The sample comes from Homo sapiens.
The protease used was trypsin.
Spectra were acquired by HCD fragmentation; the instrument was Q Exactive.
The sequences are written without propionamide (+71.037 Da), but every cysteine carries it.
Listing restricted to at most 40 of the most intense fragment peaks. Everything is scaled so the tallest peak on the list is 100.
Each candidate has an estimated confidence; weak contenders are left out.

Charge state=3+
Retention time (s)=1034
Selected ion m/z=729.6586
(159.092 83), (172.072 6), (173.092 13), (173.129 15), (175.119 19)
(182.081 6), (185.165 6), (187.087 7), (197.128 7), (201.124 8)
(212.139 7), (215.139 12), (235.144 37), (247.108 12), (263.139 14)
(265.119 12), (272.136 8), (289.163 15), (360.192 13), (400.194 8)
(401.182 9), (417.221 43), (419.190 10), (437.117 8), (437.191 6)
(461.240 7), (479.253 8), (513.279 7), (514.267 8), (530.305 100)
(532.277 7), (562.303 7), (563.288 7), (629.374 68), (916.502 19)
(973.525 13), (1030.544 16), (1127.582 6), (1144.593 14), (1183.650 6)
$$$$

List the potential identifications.
VYCDM(+15.99)NTENGGWTVIQNR
Probability: 0.99

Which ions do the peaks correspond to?
530.31 y4, 159.09 immonium W, 629.37 y5, 417.22 y3, 235.14 a2, 175.12 y1, 916.50 y7, 1030.54 y9, 173.13 internal TV-CO, 289.16 y2, 1144.59 y10, 263.14 b2, 973.53 y8, 272.14 y2-NH3, 201.12 internal TV, 400.19 y3-NH3, 437.12 internal CDM(+15.99), 513.28 y4-NH3, 172.07 internal NG

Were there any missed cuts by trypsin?
Zero.

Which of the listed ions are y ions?
y1, y2, y3, y4, y5, y7, y8, y9 and y10.

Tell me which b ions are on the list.
b2.